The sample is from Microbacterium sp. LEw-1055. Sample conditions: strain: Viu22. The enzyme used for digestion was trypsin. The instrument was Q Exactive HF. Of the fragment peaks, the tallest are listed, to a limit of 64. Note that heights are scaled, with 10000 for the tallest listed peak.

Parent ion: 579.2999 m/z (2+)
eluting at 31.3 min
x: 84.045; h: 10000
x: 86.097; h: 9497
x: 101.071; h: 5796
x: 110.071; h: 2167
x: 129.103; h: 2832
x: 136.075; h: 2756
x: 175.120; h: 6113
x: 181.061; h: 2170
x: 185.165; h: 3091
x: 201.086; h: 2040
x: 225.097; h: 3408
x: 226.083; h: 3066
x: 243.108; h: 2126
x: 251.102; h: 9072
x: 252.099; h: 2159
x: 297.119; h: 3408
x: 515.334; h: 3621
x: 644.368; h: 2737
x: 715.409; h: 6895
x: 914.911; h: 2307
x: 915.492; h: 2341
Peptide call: QNAEAEQVLR (99%)
Chemical formula: C47H80N16O18
Mass error: +1.4 ppm
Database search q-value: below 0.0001
Measured neutral mass: 1156.585 Da
Annotated peaks:
m/z 175.120: y1
m/z 515.334: y4
m/z 644.368: y5
m/z 715.409: y6
m/z 915.492: y8
m/z 243.108: b2
m/z 225.097: b2-H2O
m/z 226.083: b2-NH3
m/z 297.119: b3-NH3
m/z 101.071: a1
m/z 201.086: int. AE
m/z 84.045: Imm-E-H2O
m/z 86.097: Imm-L/I